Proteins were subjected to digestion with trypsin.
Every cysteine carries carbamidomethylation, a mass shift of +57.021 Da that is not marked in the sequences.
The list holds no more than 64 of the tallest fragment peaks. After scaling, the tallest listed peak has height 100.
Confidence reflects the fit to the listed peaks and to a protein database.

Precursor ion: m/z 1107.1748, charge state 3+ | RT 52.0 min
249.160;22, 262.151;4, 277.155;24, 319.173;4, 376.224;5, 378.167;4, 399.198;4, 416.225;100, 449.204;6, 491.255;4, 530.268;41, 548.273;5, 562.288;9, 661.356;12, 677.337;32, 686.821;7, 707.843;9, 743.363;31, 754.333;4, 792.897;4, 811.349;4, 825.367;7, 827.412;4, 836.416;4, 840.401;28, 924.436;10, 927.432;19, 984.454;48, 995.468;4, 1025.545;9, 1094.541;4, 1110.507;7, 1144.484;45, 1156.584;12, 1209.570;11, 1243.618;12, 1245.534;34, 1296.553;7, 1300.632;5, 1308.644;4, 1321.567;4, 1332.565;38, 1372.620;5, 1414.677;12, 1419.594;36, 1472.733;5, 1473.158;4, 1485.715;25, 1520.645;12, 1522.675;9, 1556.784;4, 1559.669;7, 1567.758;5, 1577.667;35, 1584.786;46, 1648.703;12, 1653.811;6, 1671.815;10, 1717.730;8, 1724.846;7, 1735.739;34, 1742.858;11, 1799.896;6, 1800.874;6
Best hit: IYVDAVINHMSGNAVSAGTSSTCGSYFNPGSR
Confidence: very strong
Formula: C140H215N41O49S2
Monoisotopic mass: 3318.5034 Da
Precursor error: -0.2 ppm
From protein: Alpha-amylase 2B (AMY2B, P19961)
Protein's organism: Homo sapiens
Precursor neutral mass: 3318.503 Da
Order taken from the database: I1-Y2, I7-H9, S31-R32
Labelled peaks: 249.16 a2; 262.15 y2; 277.16 b2; 319.17 y3; 376.22 b3; 378.17 int(YVD); 399.20 y4-NH3; 416.23 y4; 449.20 int(YVDA); 491.26 b4; 530.27 y5; 562.29 b5; 661.36 b6; 677.34 y6; 707.84 b13 2+; 743.36 b14 2+; 792.90 b15 2+; 827.41 b16-H2O 2+; 836.42 b16 2+; 840.40 y7; 927.43 y8; 984.45 y9; 1025.55 b9; 1144.48 y10; 1156.58 b10; 1243.62 b11; 1245.53 y11; 1300.63 b12; 1321.57 y26-NH3 2+; 1332.57 y12; 1414.68 b13; 1419.59 y13; 1485.72 b14; 1520.65 y14; 1556.78 a15; 1559.67 y15-H2O; 1567.76 b15-NH3; 1577.67 y15; 1584.79 b15; 1648.70 y16; 1653.81 b16-H2O; 1671.82 b16; 1717.73 y17-H2O; 1724.85 b17-H2O; 1735.74 y17; 1742.86 b17